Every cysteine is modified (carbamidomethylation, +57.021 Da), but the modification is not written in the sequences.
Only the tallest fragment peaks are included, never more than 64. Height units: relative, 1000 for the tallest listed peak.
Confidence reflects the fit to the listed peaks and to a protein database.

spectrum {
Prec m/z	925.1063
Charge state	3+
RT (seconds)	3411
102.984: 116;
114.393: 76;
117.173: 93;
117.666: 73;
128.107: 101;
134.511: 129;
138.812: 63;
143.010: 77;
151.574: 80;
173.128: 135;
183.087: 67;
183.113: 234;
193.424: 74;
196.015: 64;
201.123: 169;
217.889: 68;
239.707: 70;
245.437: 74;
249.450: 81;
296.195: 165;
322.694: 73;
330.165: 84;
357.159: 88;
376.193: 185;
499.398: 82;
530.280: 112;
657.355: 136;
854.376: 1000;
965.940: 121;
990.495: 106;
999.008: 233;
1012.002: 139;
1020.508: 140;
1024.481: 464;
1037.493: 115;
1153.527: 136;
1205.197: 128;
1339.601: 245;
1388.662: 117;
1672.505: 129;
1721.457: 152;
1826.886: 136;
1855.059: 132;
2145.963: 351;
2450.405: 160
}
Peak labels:
y4: 376.193
y8: 854.376
y9: 1024.481
y10: 1153.527
y11: 1339.601
b2: 201.123
b5: 530.280
b2-H2O: 183.113
b3-H2O: 296.195
a2: 173.128
internal LTD: 330.165
Top candidate: VTLTDVSQTSASLMWEK[Acetyl]PEHDGGSR
Probability: 90%
Runners-up: none
Explained intensity: 43%
Backbone bonds with an ion: 7 of 24
From protein: Titin (Ttn, A2ASS6)
Residues the ladder does not order: V1-T2, L3-D5, V6-M14, P18-D21, G22-R25

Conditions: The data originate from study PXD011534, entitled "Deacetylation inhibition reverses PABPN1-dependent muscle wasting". The sample derives from Mus musculus. The study asks how reduced PABPN1 levels cause muscle wasting by comparing proteome and acetylome of mouse muscles expressing shRNA against PABPN1 with control muscles. Acetylated peptides were enriched with anti-acetyl-lysine beads and analysed alongside total proteomes. Experimental condition: genotype: PABPN1 knockdown (shRNA); extract: acetyl-lysine peptide enrichment. Enzyme used for proteolysis: trypsin. Instrument used: Q Exactive.